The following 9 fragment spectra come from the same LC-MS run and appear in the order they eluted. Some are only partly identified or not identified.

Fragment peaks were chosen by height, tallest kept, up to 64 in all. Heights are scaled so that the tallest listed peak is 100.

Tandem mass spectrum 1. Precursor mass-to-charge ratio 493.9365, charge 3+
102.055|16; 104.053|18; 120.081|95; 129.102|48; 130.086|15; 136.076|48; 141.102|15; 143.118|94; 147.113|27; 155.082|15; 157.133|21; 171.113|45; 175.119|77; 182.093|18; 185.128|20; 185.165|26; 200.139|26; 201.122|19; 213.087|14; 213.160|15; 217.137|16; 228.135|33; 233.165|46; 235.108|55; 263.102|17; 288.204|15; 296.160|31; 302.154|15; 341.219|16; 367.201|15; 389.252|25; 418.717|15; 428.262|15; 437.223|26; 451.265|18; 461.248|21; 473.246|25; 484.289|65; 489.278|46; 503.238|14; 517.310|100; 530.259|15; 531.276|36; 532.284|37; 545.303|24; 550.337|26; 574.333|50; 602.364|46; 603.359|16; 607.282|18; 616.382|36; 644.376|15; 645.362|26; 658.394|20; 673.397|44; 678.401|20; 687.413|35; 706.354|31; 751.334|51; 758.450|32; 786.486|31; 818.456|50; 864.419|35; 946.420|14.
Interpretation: IADHAN(deam)QLVQTIR
Probability correct: 80%
Competing matches: IADHANQ(deam)LVQTIR 15%
The peaks do not settle the modification site.
Fragment annotation (first sequence):
| m/z | ion |
|---|---|
| 157.133 | a2 |
| 175.119 | y1 |
| 185.128 | b2 |
| 288.204 | y2 |
| 341.219 | internal QLV |
| 389.252 | y3 |
| 473.246 | b9-H2O^2 |
| 517.310 | y4 |
| 616.382 | y5 |
| 751.334 | b7 |
| 864.419 | b8 |

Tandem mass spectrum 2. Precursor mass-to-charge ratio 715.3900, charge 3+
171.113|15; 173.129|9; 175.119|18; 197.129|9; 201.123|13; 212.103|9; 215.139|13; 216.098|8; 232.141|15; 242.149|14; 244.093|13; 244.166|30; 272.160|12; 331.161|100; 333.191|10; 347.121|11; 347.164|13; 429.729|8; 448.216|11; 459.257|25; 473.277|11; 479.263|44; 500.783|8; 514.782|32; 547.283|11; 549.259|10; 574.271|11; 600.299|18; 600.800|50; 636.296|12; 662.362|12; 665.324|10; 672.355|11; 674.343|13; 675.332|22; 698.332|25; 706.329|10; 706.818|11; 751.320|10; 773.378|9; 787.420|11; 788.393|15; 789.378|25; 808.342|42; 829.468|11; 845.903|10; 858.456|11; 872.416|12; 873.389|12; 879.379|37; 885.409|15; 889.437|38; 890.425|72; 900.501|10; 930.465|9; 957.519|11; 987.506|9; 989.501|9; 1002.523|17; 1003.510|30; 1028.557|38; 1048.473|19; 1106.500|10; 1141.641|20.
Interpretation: AVAIM(ox)K(cm)AAAGALITNTNSQPK
Probability correct: 25%
Competing matches: n/a
Fragment annotation:
| m/z | ion |
|---|---|
| 171.113 | b2 |
| 242.149 | b3 |
| 244.166 | y2 |
| 459.257 | y4 |
| 674.343 | y6 |
| 788.393 | y7 |
| 872.416 | y8-NH3 |
| 889.437 | y8 |
| 1002.523 | y9 |

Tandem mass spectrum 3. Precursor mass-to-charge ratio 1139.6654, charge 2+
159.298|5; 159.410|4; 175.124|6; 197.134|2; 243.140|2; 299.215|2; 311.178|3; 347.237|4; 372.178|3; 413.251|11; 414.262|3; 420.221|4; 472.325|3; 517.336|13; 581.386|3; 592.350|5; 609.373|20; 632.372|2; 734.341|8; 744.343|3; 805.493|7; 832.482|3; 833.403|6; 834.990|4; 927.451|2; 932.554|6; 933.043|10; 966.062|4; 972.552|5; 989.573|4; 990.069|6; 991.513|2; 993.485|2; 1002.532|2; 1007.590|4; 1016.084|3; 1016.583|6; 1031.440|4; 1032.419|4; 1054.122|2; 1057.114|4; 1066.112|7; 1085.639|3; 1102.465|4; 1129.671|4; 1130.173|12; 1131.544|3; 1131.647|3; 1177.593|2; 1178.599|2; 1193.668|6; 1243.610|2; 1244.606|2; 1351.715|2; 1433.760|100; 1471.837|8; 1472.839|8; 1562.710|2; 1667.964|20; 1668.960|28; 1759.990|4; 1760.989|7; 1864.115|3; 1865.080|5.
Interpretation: IGKNPVPVPDKVTVSLDGLTVK via the M+2 peak
Probability correct: 90%
Competing matches: n/a
Fragment annotation:
| m/z | ion |
|---|---|
| 413.251 | b4 |
| 517.336 | y5 |
| 592.350 | b6-NH3 |
| 609.373 | b6 |
| 632.372 | y6 |
| 805.493 | b8 |
| 832.482 | y8 |
| 932.554 | y18^2 |
| 989.573 | y19^2 |
| 990.069 | y19^2 13C |
| 1016.084 | b20^2 |
| 1016.583 | b20^2 13C |
| 1057.114 | b21-NH3^2 |
| 1129.671 | precursor-H2O^2 |
| 1130.173 | precursor-NH3^2 |
| 1131.647 | y11 |
| 1471.837 | y14 |
| 1472.839 | y14 13C |
| 1667.964 | y16 |
| 1668.960 | y16 13C |
| 1759.990 | b17 |
| 1760.989 | b17 13C |
| 1864.115 | y18 |

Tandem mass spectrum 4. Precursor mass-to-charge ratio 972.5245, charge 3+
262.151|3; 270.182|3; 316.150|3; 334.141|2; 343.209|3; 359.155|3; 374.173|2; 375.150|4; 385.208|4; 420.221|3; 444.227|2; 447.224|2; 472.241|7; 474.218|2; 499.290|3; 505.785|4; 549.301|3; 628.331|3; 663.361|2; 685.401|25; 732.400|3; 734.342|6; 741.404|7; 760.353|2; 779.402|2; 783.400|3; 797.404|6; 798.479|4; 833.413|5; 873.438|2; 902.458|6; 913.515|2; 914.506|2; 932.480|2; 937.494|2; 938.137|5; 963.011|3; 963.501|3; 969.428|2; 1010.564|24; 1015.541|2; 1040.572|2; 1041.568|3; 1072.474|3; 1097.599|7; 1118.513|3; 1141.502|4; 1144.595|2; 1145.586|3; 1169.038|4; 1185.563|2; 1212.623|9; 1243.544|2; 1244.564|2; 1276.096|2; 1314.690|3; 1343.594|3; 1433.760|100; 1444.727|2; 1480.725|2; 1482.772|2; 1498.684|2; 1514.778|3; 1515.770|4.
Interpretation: unassigned

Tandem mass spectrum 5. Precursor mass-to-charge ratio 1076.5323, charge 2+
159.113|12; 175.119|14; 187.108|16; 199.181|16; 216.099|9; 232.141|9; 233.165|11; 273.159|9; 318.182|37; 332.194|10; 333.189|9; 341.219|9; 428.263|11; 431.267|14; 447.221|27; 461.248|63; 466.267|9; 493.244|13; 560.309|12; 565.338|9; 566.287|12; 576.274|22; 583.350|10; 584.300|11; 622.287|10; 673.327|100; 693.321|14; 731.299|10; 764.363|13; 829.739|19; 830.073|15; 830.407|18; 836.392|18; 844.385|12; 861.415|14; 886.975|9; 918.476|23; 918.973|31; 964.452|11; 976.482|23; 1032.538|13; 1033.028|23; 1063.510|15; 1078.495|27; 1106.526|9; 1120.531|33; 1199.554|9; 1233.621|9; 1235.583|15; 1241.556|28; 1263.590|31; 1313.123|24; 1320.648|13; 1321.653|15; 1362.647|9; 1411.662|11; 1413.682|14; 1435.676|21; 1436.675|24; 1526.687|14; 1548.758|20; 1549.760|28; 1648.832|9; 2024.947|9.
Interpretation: SVSQTVLDSLGGELAAEGGMTK via the M+2 peak
Probability correct: 70%
Competing matches: SVSQ(deam)TVLDSLGGELAAEGGMTK via the M+1 peak 15%
Deamidation and a 13C precursor both add about 1 Da.
Fragment annotation (first sequence):
| m/z | ion |
|---|---|
| 159.113 | a2 |
| 187.108 | b2 |
| 493.244 | y5 |
| 584.300 | b6-H2O |
| 622.287 | y6 |
| 693.321 | y7 |
| 764.363 | y8 |
| 1063.510 | y11 |
| 1120.531 | y12 |
| 1233.621 | y13 |
| 1320.648 | y14 |
| 1321.653 | y14 13C |
| 1435.676 | y15 |
| 1436.675 | y15 13C |
| 1548.758 | y16 |
| 1549.760 | y16 13C |

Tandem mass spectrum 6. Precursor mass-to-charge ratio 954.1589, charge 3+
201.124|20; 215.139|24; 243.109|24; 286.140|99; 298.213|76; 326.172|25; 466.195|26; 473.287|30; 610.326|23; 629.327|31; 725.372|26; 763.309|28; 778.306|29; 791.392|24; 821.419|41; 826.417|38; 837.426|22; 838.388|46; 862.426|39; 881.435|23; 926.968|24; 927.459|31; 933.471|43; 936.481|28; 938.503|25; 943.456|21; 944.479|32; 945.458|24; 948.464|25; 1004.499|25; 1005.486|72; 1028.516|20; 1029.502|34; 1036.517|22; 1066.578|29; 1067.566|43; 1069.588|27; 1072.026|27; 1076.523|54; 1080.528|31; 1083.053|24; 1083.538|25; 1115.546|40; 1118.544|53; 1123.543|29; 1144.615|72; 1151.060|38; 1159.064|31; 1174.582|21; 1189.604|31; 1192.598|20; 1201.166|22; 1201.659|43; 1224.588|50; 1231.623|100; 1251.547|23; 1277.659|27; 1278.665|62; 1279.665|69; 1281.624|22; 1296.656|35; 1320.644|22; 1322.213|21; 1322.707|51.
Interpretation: LALLM(ox)ASSGLASSEAMELLQTHDGQLR via the M+2 peak
Probability correct: 90%
Competing matches: n/a
Fragment annotation:
| m/z | ion |
|---|---|
| 286.140 | y5-NH3^2 |
| 298.213 | b3 |
| 473.287 | y4 |
| 725.372 | y6 |
| 826.417 | y7 |
| 936.481 | y8-H2O |
| 943.456 | y17^2 |
| 1028.516 | y19^2 |
| 1067.566 | y9 |
| 1072.026 | y20^2 |
| 1115.546 | y21^2 |
| 1151.060 | y22^2 |
| 1224.588 | y23^2 |

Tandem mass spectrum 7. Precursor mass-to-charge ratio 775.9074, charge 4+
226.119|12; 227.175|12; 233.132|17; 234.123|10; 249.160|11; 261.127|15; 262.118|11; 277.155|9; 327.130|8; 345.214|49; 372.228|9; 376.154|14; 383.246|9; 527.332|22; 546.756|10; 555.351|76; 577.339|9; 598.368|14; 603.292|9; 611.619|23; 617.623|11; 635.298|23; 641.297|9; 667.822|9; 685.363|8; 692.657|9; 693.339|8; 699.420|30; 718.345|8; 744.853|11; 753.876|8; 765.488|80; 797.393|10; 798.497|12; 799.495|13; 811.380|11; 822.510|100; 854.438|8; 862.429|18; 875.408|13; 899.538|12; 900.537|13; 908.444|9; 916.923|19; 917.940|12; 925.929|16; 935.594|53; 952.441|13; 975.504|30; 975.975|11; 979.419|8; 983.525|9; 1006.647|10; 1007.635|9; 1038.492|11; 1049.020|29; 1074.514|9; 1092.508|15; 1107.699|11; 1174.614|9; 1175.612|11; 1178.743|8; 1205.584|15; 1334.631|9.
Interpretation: M(ox)LDLSC(cam)DKIIETADQTAATAIGPIPLPTK via the M+1 peak
Probability correct: 99%
Competing matches: n/a
Fragment annotation:
| m/z | ion |
|---|---|
| 227.175 | internal II |
| 233.132 | a2 |
| 261.127 | b2 |
| 345.214 | y3 |
| 376.154 | b3 |
| 383.246 | y7^2 |
| 546.756 | b9^2 |
| 555.351 | y5 |
| 603.292 | b10^2 |
| 667.822 | b11^2 |
| 718.345 | b12^2 |
| 744.853 | b13-H2O^2 |
| 765.488 | y7 |
| 811.380 | b14^2 |
| 822.510 | y8 |
| 875.408 | b15^2 |
| 916.923 | b16-H2O^2 |
| 925.929 | b16^2 |
| 935.594 | y9 |
| 952.441 | b17-H2O^2 |
| 979.419 | b8 |
| 1038.492 | b19-H2O^2 |
| 1092.508 | b9 |
| 1205.584 | b10 |
| 1334.631 | b11 |

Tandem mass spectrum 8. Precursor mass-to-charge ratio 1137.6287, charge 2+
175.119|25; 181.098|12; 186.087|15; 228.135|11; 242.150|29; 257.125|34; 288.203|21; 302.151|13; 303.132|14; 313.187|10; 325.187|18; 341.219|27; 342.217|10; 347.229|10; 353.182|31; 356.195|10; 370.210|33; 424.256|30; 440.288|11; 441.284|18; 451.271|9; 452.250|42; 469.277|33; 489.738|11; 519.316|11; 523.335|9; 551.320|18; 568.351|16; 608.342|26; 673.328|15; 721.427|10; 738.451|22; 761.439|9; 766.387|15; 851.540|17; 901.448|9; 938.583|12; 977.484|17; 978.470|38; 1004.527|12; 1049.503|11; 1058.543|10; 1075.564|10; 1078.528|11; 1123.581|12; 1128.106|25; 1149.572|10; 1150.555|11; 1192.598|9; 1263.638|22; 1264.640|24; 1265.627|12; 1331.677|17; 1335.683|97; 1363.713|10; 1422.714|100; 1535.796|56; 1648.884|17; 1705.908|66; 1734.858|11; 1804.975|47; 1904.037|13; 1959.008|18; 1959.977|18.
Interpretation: QGALVVGLLSPYANEELTASLK via the M+1 peak
Probability correct: 99%
Competing matches: n/a
Fragment annotation:
| m/z | ion |
|---|---|
| 186.087 | b2 |
| 242.150 | internal GAL |
| 257.125 | b3 |
| 341.219 | internal GALV |
| 342.217 | a4 |
| 347.229 | y3 |
| 353.182 | b4-NH3 |
| 370.210 | b4 |
| 441.284 | a5 |
| 451.271 | b5-H2O |
| 452.250 | b5-NH3 |
| 469.277 | b5 |
| 519.316 | y5 |
| 551.320 | b6-NH3 |
| 568.351 | b6 |
| 608.342 | b7-NH3 |
| 721.427 | b8-NH3 |
| 738.451 | b8 |
| 761.439 | y7 |
| 851.540 | b9 |
| 1004.527 | y9 |
| 1058.543 | y10-NH3 |
| 1075.564 | y10 |
| 1335.683 | y12 |
| 1422.714 | y13 |
| 1535.796 | y14 |
| 1648.884 | y15 |
| 1705.908 | y16 |
| 1804.975 | y17 |
| 1904.037 | y18 |

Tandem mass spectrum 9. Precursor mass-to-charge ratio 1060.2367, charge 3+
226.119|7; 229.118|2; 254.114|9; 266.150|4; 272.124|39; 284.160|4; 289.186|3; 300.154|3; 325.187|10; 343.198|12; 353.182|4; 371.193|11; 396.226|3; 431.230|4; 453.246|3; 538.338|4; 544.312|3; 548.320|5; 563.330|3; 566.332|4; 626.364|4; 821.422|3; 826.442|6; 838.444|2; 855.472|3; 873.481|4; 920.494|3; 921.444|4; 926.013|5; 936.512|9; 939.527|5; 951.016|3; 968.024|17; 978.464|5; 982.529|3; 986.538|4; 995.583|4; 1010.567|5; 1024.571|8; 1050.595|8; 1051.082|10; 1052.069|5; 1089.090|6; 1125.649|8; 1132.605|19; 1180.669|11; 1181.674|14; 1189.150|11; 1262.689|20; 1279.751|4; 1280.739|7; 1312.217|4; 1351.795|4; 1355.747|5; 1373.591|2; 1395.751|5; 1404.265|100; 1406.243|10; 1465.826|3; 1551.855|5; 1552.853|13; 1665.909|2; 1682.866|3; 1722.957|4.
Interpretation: EAAVPSVFLSELPEALVQGDLPQSGGAALRR via the M+1 peak
Probability correct: 90%
Competing matches: n/a
Fragment annotation:
| m/z | ion |
|---|---|
| 226.119 | internal PQ |
| 229.118 | internal DL |
| 254.114 | b3-H2O |
| 266.150 | internal VPS-H2O |
| 272.124 | b3 |
| 284.160 | internal VPS |
| 343.198 | a4 |
| 353.182 | b4-H2O |
| 371.193 | b4 |
| 431.230 | internal PSVF |
| 544.312 | internal PSVFL |
| 563.330 | y11^2 |
| 968.024 | y19^2 |
| 1024.571 | y20^2 |
| 1089.090 | y21^2 |
| 1125.649 | y11 |
| 1132.605 | y22^2 |
| 1189.150 | y23^2 |
| 1262.689 | y24^2 |
| 1312.217 | y25^2 |
| 1355.747 | y26^2 |
| 1395.751 | y27-NH3^2 |
| 1404.265 | y27^2 |

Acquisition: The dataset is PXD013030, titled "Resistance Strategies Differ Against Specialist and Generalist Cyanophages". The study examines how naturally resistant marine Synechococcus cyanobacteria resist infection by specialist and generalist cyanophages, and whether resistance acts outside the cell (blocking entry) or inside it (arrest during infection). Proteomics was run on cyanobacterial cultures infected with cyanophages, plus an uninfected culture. Cleavage enzyme: trypsin. Mass spectrometer Q Exactive, fragmentation HCD.